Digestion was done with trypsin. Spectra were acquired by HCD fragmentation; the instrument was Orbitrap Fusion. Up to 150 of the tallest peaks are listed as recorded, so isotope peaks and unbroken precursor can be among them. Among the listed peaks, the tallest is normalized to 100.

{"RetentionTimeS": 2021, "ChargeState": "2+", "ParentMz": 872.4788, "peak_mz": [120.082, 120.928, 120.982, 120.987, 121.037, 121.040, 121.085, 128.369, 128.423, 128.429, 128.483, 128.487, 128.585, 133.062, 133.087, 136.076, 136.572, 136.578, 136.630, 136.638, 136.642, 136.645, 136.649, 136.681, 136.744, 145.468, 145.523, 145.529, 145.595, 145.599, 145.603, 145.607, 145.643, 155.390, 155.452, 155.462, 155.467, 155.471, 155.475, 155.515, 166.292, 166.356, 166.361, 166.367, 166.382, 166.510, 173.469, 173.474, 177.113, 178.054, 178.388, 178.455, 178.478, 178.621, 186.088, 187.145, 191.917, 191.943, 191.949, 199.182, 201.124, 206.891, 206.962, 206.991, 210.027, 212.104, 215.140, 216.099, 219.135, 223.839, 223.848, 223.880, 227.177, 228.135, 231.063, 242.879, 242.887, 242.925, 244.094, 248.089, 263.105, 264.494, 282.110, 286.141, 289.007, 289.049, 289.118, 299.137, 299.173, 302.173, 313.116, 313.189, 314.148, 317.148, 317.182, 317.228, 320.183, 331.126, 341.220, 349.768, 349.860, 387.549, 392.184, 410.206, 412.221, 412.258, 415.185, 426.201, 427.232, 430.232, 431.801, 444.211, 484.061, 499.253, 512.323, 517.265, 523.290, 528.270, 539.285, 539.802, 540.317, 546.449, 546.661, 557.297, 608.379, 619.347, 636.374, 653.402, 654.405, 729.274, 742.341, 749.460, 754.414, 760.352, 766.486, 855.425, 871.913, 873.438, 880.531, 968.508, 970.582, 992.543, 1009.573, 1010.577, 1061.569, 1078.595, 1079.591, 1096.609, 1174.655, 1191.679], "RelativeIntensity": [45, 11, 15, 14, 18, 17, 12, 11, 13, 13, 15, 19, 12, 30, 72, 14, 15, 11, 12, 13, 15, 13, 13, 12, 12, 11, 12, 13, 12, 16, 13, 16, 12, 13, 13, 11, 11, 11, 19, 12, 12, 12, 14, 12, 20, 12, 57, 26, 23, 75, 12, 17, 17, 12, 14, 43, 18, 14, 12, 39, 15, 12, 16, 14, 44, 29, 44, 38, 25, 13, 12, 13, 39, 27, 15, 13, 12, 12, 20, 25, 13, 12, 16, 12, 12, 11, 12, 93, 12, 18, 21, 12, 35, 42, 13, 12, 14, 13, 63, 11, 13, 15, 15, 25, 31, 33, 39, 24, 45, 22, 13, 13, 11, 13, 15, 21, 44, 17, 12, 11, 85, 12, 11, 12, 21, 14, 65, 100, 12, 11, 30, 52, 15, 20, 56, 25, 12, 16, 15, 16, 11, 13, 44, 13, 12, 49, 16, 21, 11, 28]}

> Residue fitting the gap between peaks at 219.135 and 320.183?
The step is 101.048; threonine (T) has residue mass 101.048 and matches it.

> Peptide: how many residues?
A total of 16 residues.

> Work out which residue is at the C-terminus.
Serine, written S.

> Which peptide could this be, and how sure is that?
ILNAQLINESISQTLS, 99%

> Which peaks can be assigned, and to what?
a2 199.182, y2-18 201.124, y2 219.135, b2 227.177, internal SQT-18 299.137, internal LNA 299.173, y3-18 302.173, internal NES-18 313.116, internal AQL 313.189, internal NAQ 314.148, internal SQT 317.148, y3 320.183, internal NES 331.126, b3 341.220, b4 412.258, internal LNAQ 427.232, y4-18 430.232, internal INES 444.211, a5 512.323, y5-18 517.265, b5-17 523.290, b5 540.317, b6-17 636.374, b6 653.402, b6 13C 654.405, b7-17 749.460, b7 766.486, b8 880.531, b9-17 992.543, b9 1009.573, b9 13C 1010.577, b10-18 1078.595, b10-18 13C 1079.591, b10 1096.609, b11-18 1191.679